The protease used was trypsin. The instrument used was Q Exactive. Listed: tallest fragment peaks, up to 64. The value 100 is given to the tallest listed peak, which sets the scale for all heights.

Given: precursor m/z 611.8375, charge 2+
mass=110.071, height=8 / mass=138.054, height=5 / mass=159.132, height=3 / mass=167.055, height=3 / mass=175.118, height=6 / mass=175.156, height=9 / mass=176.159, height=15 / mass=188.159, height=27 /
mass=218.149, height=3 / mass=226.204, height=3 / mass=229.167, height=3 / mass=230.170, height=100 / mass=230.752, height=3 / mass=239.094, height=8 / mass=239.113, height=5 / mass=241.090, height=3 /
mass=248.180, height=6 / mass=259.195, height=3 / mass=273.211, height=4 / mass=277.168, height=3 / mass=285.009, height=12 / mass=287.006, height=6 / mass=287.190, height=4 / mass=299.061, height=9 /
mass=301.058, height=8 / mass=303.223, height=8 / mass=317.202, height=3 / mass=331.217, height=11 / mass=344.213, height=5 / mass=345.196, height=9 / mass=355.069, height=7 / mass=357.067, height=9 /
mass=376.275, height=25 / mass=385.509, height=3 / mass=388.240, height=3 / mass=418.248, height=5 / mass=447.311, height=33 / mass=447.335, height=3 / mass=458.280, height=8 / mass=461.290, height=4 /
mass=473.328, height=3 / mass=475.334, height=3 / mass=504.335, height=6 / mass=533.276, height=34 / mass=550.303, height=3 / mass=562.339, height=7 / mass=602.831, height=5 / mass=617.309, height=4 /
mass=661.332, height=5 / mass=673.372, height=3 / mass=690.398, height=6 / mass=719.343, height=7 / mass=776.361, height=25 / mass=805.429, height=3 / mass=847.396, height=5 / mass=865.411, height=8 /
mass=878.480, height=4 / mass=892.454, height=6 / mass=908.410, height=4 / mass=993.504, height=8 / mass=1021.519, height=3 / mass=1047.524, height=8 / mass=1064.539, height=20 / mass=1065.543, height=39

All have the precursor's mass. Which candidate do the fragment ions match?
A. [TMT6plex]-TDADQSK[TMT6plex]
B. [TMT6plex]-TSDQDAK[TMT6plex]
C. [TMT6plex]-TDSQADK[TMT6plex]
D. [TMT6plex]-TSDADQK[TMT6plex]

B - [TMT6plex]-TSDQDAK[TMT6plex]. The counts of b and y ions that match are 4 for A, 12 for B, 8 for C and 10 for D.

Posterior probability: 99%
Identified fragments: cleaved tag 230.170, b3 533.276, y2 447.311, b5 776.361, y1 376.275, b1 331.217, a1 303.223, y3 562.339, y6 892.454, y4 690.398, b2 418.248, b6 847.396, b4 661.332, precursor-18(2+) 602.831, y5 805.429, y4-17 673.372